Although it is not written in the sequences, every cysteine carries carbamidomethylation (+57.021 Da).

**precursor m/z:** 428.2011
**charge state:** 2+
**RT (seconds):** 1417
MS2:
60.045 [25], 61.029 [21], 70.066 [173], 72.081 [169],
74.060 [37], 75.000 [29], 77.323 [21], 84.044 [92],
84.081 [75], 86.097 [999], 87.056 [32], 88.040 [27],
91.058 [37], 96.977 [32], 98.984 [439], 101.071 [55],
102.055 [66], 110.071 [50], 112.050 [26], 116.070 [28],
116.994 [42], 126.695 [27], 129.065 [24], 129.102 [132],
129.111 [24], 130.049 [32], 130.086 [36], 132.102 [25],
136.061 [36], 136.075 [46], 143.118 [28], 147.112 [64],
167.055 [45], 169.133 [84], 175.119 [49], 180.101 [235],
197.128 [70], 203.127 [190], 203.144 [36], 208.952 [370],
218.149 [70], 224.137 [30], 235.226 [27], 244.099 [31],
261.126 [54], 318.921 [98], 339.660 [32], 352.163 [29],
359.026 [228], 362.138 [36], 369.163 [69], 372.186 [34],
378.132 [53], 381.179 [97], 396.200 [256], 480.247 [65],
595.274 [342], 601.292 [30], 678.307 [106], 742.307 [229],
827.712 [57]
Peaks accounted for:
| m/z | ion |
|---|---|
| 72.081 | V immonium |
| 84.081 | K-NH3 immonium |
| 86.097 | L/I immonium |
| 88.040 | D immonium |
| 129.102 | y1-H2O |
| 130.086 | y1-NH3 |
| 147.112 | y1 |
| 197.128 | b2-CH4SO |
| 218.149 | y2 |
| 261.126 | b2 |
| 362.138 | int. M(ox)DV |
| 378.132 | int. DVM(diox) |
| 381.179 | y3 |
| 396.200 | precursor-CH4SO++ |
| 480.247 | y4 |
| 595.274 | y5 |
| 678.307 | y6-CH4SO |
| 742.307 | y6 |
Peptide: LM(ox)DVM(diox)AK
ID confidence: 90%
Other contenders: -
Modifications: oxidation on M2 and dioxidation on M5
Molecular formula: C34H62N8O13S2
Theoretical neutral mass: 854.3878 Da
Precursor error: -0.2 ppm
Intensity explained: 48%
Observed mass: 854.388 Da
Order not fixed by the main ion series: none

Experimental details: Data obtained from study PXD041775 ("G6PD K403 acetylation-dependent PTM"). Sample from Homo sapiens. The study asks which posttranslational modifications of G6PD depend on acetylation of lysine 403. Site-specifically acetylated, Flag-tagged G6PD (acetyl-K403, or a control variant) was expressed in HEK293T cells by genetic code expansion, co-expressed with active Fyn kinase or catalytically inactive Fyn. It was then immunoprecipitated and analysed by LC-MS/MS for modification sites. Sample conditions: strain: HEK293T; material: immunoprecipitated Flag-tagged G6PD (gel band); extract: anti-Flag immunoprecipitation, in-gel tryptic digest. Peptides were generated by digestion with trypsin. Tandem mass spectra were obtained on Q Exactive by means of HCD fragmentation.